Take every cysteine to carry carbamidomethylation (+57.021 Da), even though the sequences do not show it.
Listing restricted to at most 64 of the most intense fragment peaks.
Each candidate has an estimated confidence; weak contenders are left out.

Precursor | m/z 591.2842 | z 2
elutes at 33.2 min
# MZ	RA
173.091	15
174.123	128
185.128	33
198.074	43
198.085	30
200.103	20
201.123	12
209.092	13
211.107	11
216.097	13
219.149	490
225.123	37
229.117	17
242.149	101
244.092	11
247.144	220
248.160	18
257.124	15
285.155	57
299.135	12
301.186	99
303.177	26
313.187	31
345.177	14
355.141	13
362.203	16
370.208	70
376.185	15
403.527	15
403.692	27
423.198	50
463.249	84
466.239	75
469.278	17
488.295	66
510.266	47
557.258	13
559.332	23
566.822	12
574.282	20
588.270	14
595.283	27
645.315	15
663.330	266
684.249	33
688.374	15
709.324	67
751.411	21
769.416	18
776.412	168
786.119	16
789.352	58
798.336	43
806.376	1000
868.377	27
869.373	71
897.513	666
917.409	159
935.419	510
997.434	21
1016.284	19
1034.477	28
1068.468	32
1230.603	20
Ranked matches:
  FVEPNEYQR | very high, 99%
Modifications: none
Chemical formula: C53H76N14O17
Intensity explained: 52%
Bonds covered: 7 of 8
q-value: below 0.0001
Observed mass: 1180.554 Da
Annotation: y6 (806.38), y7 (935.42), a2 (219.15), b2 (247.14), y7-H2O (917.41), y3 (466.24), y5 (709.32), y6-NH3 (789.35), y8 (1034.48), y6 2+ (403.69), y4 (595.28), y2 (303.18), internal VE (229.12), b3 (376.19), internal NE-CO (216.10), internal VE-CO (201.12), internal NE (244.09), internal VE-H2O (211.11)

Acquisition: Sample species: Schistosoma mansoni. Experimental condition: material: esophageal fragment of adult worm; time: adult, 45 days after mouse infection. Enzymatic digestion was performed using trypsin. The instrument in this experiment was Q Exactive HF.